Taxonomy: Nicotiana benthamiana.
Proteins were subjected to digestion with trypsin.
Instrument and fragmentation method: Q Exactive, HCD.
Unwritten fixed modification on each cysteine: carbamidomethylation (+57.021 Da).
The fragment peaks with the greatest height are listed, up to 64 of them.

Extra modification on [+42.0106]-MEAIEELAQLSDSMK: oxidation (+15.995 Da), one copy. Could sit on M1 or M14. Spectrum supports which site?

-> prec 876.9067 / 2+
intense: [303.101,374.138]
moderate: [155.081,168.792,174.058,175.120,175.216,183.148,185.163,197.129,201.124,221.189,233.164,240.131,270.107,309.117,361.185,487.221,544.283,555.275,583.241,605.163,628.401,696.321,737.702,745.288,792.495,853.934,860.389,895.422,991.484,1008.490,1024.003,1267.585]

Modification at M14 explains b2 at 303.101, b3 at 374.138 and b4 at 487.221; modification at M1 does not. Site assignment: M14 ([+42.0106]-MEAIEELAQLSDSM[+15.9949]K).

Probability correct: 99%
Peak labels: 374.138 = b3, 303.101 = b2, 487.221 = b4, 895.422 = y8, 583.241 = y5, 174.058 = b1, 991.484 = y9-NH3, 1008.490 = y9, 696.321 = y6, 201.124 = LS internal